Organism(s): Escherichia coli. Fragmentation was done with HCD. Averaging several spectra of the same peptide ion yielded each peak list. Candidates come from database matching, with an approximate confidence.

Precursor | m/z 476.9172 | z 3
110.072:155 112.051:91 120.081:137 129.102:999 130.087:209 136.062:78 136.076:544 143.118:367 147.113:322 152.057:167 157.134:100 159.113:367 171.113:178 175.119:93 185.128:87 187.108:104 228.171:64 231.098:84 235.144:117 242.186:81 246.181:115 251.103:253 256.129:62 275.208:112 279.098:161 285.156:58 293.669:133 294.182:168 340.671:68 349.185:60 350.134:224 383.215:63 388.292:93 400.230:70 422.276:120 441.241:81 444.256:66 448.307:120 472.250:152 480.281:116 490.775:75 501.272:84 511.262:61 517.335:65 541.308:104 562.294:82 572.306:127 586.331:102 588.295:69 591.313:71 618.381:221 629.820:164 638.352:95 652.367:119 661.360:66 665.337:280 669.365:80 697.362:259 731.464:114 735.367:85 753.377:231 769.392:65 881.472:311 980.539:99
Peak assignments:
  129.102 y1-H2O
  136.076 Imm-Y
  143.118 a2
  147.113 y1
  881.472 y7
  665.337 y11(2+)
  753.377 y6
  350.134 internal ADY
  130.087 y1-NH3
  171.113 b2
  294.182 y2
  629.820 y10(2+)
  120.081 Imm-F
  572.306 y9(2+)
  422.276 y3
  980.539 y8
  638.352 y5
  735.367 y6-H2O
  441.241 y7(2+)
  490.775 y8(2+)
Leading candidate: VADYVKDTDKFK, probability 99%